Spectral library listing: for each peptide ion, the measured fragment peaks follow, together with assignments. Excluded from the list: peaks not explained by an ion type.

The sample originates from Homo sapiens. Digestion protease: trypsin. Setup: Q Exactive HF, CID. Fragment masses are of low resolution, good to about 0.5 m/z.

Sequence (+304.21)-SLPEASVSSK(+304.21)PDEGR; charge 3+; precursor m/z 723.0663
232.15[11.2] = y2, 361.18[42.5] = y3, 362.08[6.3] = y3 13C, 392.22[13.1] = b1, 458.25[12.3] = y4-18, 487.32[9.3] = b2-18, 505.37[24.2] = b2, 547.14[6.7] = y7^2+, 556.26[9.8] = y5-17, 573.24[28.5] = y5,
574.18[9.2] = y5 13C, 590.22[8.6] = y8^2+, 639.99[10.1] = y9^2+, 683.38[10.2] = y10^2+, 731.39[14.1] = b4, 798.06[43.3] = b10^2+, 802.35[11.3] = b5, 832.08[26.4] = y13^2+, 871.48[8.3] = b6-18, 888.65[15.3] = y14^2+,
904.16[74.1] = b12^2+, 968.57[30.8] = b13^2+, 1005.69[100.0] = y6, 1179.55[9.7] = y8
Est. probability: 99%

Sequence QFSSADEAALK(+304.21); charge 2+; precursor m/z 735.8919
451.30[100.0] = y1, 452.20[9.4] = y1 13C, 564.37[61.9] = y2, 565.29[5.9] = y2 13C, 619.32[5.6] = b6-17, 635.45[48.0] = y3, 706.51[25.6] = y4, 707.58[5.0] = y4 13C, 726.99[96.0] = prec-18^2+, 748.27[7.3] = b7-17,
765.38[7.0] = b7, 819.27[14.3] = b8-17, 820.32[3.5] = b8-17 13C, 835.45[14.7] = y5, 836.31[13.0] = b8, 889.36[7.3] = b9-18, 890.35[27.6] = b9-17, 891.27[5.8] = b9-17 13C, 907.40[17.5] = b9, 908.34[4.0] = b9 13C,
950.57[18.1] = y6, 1002.43[9.6] = b10-18, 1020.45[32.1] = b10, 1195.61[9.5] = y9
Est. probability: 99%